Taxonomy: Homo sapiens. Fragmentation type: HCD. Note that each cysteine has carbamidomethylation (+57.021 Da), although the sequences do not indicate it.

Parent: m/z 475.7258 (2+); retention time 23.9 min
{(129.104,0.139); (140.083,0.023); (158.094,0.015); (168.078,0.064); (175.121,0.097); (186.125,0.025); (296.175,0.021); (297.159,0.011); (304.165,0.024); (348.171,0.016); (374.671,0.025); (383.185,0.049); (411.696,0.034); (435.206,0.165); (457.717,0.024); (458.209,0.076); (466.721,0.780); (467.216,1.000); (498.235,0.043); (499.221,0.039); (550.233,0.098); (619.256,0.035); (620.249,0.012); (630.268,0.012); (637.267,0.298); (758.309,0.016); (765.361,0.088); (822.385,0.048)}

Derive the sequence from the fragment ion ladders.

The neutral mass is 949.437 Da for the 2+ precursor at m/z 475.7258.

y-ion series, C-terminus onward, starting at 19.018 (water plus a proton):
y1 175.121: +156.103 = R
y2 304.165: +129.044 = E
y3 435.206: +131.041 = M
y4 550.233: +115.027 = D
y5 637.267: +87.034 = S
y6 765.361: +128.094 = K
y7 822.385: +57.024 = G
From the final y ion to the full peptide (MH+): 128.06 = Q

Spectrum assigned to QGKSDMER (calc. 949.429 Da).

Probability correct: 99%
Fragment assignments: [(467.216, "precursor-NH3(2+)"), (466.721, "precursor-H2O(2+)"), (637.267, "y5"), (435.206, "y3"), (550.233, "y4"), (175.121, "y1"), (765.361, "y6"), (168.078, "b2-H2O"), (383.185, "y6(2+)"), (822.385, "y7"), (498.235, "b5-H2O"), (499.221, "b5-NH3"), (619.256, "y5-H2O"), (411.696, "y7(2+)"), (186.125, "internal GK"), (374.671, "y6-NH3(2+)"), (304.165, "y2"), (296.175, "b3-H2O"), (158.094, "a2"), (297.159, "b3-NH3")]